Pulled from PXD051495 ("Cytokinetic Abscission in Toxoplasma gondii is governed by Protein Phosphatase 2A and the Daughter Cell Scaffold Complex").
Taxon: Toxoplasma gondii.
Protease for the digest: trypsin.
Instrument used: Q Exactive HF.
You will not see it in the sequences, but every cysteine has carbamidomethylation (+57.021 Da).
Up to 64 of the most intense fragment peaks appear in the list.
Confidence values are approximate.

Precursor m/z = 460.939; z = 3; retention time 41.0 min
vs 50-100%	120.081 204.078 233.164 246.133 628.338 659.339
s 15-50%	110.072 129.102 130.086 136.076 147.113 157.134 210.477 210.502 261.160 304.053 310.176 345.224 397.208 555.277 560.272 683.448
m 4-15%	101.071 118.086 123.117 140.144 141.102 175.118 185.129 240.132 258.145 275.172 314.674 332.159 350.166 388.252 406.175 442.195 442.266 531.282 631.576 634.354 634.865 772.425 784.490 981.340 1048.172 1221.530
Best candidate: IAQFHTPVVLQK, probability 0.99
Modifications: none
Bonds covered: 7 of 11
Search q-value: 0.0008
Source protein: HEAT repeat-containing protein (TGME49_295040, A0A125YVL8)
Taxon: Toxoplasma gondii
Measured neutral mass: 1379.795 Da
Stretches of unproven order: Q3-H5, P7-V9
Peaks accounted for:
ion	m/z
immonium Q	101.07
immonium H	110.07
immonium F	120.08
y1-H2O	129.10
y1-NH3	130.09
y1	147.11
a2	157.13
b2	185.13
y2-NH3	258.15
y2	275.17
y3	388.25
y11++	634.35
y6	683.45
y7	784.49